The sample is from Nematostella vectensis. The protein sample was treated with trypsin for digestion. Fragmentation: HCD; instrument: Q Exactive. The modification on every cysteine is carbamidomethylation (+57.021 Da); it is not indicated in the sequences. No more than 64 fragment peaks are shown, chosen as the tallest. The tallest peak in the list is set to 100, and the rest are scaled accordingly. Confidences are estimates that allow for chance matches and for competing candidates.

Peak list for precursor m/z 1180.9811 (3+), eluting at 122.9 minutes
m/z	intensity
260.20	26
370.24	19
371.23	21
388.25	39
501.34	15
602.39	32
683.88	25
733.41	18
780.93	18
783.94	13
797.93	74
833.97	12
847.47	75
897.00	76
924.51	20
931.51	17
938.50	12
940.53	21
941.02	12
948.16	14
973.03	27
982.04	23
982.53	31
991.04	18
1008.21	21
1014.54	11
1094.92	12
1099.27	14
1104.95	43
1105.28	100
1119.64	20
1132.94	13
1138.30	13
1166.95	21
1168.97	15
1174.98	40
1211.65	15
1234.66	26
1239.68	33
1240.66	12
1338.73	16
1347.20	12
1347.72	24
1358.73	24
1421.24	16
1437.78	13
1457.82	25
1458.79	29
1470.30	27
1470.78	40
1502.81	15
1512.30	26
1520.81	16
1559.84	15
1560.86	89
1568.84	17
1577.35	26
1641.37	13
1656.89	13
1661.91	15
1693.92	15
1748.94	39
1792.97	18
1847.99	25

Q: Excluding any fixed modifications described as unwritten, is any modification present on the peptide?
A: No modifications to list.

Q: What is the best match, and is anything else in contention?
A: EVPVLSTLFRSEVHVVSTPTKDAAEFVTIQLK - 98%

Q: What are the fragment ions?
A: 260.20 y2+, 370.24 y3-H2O+, 371.23 y3-NH3+, 388.25 y3+, 501.34 y4+, 602.39 y5+, 780.93 y14++, 797.93 b14++, 847.47 b15++, 897.00 b16++, 924.51 y17++, 931.51 b17-H2O++, 940.53 b17++, 982.04 b18-H2O++, 982.53 b18-NH3++, 991.04 b18++, 1104.95 y30+++, 1105.28 y30+++ isotope, 1119.64 y10+, 1174.98 parent-H2O+++, 1211.65 b22++, 1234.66 y11+, 1347.20 b25++, 1358.73 b12+, 1457.82 b13+, 1458.79 y26++, 1470.30 b27++, 1512.30 b28-NH3++, 1520.81 b28++, 1560.86 y14+, 1568.84 b29-NH3++, 1577.35 b29++, 1641.37 b30++, 1656.89 y30++, 1661.91 y15+, 1693.92 b15+, 1748.94 y16+, 1792.97 b16+, 1847.99 y17+